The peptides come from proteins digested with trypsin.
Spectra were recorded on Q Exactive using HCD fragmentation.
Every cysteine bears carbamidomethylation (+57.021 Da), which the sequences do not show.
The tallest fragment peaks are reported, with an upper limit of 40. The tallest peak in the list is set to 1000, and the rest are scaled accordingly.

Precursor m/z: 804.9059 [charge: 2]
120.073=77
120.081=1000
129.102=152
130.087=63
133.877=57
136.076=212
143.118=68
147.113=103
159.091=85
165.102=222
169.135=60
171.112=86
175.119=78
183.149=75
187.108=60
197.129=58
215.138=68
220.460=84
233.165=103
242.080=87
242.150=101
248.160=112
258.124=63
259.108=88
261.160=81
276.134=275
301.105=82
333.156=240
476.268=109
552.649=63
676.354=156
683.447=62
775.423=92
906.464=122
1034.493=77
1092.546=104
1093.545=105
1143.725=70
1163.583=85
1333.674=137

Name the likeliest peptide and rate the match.
  FQGLAWMVAELDTK: confident

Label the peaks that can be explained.
- 120.081: Imm-F
- 129.102: y1-H2O
- 130.087: y1-NH3
- 143.118: internal-GL-CO
- 147.113: y1
- 159.091: Imm-W
- 171.112: internal-GL
- 242.150: internal-GLA
- 248.160: y2
- 258.124: b2-H2O
- 259.108: b2-NH3
- 276.134: b2
- 333.156: b3
- 476.268: y4
- 676.354: y6
- 775.423: y7
- 906.464: y8
- 1092.546: y9
- 1093.545: y9 isotope
- 1163.583: y10
- 1333.674: y12

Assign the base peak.
The peak at m/z 120.081 is assigned to Imm-F, which represents the immonium ion of phenylalanine.

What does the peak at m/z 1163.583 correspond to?
The ion y10 gives the peak at m/z 1163.583; it corresponds to the last 10 residues (AWMVAELDTK), charge 1+.

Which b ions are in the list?
b2 and b3.